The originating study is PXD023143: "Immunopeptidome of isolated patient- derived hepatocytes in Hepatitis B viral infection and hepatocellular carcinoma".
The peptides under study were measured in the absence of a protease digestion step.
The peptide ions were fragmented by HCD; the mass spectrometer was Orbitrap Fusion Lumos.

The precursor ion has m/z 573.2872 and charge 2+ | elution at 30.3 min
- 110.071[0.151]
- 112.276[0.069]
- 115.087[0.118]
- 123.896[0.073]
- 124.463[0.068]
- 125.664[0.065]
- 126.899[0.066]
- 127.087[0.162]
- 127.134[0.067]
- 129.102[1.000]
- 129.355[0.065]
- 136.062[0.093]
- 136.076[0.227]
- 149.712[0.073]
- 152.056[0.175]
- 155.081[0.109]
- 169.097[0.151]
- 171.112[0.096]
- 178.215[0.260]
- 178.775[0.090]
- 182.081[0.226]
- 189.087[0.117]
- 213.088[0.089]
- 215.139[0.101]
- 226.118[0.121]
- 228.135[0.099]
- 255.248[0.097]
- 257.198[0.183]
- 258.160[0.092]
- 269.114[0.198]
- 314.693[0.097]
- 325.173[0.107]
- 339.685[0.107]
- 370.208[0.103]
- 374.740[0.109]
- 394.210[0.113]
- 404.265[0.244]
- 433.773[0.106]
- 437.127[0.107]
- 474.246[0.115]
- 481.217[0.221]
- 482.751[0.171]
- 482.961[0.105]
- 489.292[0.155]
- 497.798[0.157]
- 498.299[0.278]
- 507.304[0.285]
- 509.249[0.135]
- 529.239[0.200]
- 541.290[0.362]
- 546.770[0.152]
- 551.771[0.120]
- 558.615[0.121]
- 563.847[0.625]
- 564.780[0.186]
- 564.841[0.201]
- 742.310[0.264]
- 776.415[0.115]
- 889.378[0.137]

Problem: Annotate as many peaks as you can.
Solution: 182.081 -> y1+ +Y | 269.114 -> y2+ +S | 742.310 -> y6+ | 889.378 -> y7+ +F | 257.198 -> b2+ +KK | 404.265 -> b3+ +F | 776.415 -> b6+ +PQM(ox) | 482.751 -> b8++ +TS | 541.290 -> parent-CH4SO++ | 564.780 -> parent-NH3++ | 136.076 -> Y immonium

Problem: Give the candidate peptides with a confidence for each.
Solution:
1. KKFPQM(ox)TSY (prob. 99%)

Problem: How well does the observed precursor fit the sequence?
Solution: With a calculated m/z of 573.2866, the error comes to +1.0 ppm.

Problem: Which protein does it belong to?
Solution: R3H domain-containing protein 2 (R3HDM2, Q9Y2K5), residues 191 to 199.

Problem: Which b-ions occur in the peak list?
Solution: b2, b3, b6 and b8.